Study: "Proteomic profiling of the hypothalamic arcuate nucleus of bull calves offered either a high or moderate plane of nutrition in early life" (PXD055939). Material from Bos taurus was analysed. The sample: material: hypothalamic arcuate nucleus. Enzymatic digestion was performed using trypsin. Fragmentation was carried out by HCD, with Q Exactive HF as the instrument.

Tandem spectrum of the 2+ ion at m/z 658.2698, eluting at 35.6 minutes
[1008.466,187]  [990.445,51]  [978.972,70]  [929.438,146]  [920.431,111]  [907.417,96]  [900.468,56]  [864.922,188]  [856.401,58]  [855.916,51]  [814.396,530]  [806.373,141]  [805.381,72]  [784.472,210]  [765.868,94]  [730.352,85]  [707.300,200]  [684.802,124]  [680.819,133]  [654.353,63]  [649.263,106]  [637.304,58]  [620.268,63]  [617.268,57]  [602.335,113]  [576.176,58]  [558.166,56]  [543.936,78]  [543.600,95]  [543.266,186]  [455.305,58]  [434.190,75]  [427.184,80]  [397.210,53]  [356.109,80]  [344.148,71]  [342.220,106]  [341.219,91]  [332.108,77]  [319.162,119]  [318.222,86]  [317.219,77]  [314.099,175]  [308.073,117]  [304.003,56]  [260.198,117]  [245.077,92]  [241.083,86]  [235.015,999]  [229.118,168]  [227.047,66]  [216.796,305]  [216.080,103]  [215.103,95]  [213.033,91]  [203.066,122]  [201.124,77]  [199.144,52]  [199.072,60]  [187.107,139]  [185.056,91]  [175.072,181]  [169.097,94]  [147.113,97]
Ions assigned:
- y1, 147.11
- b2, 308.07
- y3, 319.16
- y4, 434.19
- y5, 620.27
- p-H2O++, 649.26
- y6, 707.30
- y7, 806.37
- y8, 907.42
- y9, 1008.47
Leading candidate: C[Carbamidomethyl]M[Oxidation]TTVSWDGDK
Confidence in the match: 99%
Calculated mass: 1314.5220 Da | Explained intensity: 15% | Bond coverage: 8 of 10 | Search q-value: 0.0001